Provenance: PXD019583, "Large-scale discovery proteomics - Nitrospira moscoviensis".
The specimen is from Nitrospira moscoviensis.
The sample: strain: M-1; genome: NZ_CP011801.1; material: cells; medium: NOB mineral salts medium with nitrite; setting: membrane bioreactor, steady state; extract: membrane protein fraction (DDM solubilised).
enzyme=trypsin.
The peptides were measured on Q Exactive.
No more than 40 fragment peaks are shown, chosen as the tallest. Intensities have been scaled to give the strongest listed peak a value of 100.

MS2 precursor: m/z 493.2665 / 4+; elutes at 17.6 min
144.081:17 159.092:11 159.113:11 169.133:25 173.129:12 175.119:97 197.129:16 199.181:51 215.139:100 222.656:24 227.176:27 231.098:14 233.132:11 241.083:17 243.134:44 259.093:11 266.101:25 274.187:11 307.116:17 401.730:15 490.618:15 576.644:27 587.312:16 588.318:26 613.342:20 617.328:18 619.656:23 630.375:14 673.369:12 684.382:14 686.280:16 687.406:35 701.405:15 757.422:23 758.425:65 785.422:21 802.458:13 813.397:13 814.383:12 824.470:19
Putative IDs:
1. LEEEARQAQITAGELRR - 0.99
Modifications: none
Molecular formula: C81H140N28O29
Theoretical neutral mass: 1969.0341 Da
Intensity explained: 50%
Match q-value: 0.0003
Source protein: OmpA-like domain-containing protein (NITMOv2_2507, A0A0K2GD97)
Observed mass: 1969.037 Da
Stretches of unproven order: A5-I10, G13-E14, L15-R16
Peak labels:
144.081 17 none
159.092 11 none
159.113 11 none
169.133 25 none
173.129 12 none
175.119 97 y1
197.129 16 none
199.181 51 none
215.139 100 a2
222.656 24 y3++
227.176 27 none
231.098 14 int EE-CO
233.132 11 none
241.083 17 int EE-H2O
243.134 44 b2
259.093 11 int EE
266.101 25 none
274.187 11 none
307.116 17 none
401.730 15 y7++
490.618 15 y13+++
576.644 27 y15+++
587.312 16 none
588.318 26 none
613.342 20 y5-NH3
617.328 18 none
619.656 23 y16+++
630.375 14 y5
673.369 12 none
684.382 14 y6-NH3
686.280 16 none
687.406 35 none
701.405 15 y6
757.422 23 none
758.425 65 none
785.422 21 y7-NH3
802.458 13 y7
813.397 13 none
814.383 12 none
824.470 19 none